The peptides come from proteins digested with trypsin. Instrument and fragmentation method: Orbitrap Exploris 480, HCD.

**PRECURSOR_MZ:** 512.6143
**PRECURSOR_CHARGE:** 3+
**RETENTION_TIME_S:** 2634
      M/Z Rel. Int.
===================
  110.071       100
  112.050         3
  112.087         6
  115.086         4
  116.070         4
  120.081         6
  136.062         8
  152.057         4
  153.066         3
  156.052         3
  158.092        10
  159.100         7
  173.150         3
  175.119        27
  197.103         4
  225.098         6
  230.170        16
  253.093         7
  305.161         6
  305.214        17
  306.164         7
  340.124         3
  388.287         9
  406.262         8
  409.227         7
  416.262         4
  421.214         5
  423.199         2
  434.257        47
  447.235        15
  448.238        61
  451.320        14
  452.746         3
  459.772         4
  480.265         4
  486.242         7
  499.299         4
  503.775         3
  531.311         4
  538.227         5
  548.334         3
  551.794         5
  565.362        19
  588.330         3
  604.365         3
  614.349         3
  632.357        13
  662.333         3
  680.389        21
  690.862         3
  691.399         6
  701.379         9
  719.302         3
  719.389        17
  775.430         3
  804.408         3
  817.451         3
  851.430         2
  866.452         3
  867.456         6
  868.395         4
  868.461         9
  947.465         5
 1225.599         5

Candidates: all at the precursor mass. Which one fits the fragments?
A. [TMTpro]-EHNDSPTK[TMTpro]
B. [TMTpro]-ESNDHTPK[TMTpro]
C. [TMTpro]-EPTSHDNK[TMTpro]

[TMTpro]-EPTSHDNK[TMTpro], candidate C. Number of matched b and y ions: 3 for A, 3 for B and 12 for C.

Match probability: 0.99
Labelled peaks: H immonium at 110.071, int SH-CO at 197.103, int SH at 225.098, int HD at 253.093, cleaved tag at 305.214, int SHD at 340.124, a1 at 406.262, y4++ at 409.227, int PTSH at 423.199, b1 at 434.257, y1 at 451.320, y5++ at 452.746, b6++ at 486.242, b2 at 531.311, int PTSHD at 538.227, y2-NH3 at 548.334, y7++ at 551.794, y2 at 565.362, a3 at 604.365, b3-H2O at 614.349, b3 at 632.357, y3 at 680.389, a4 at 691.399, b4-H2O at 701.379, b4 at 719.389, y4 at 817.451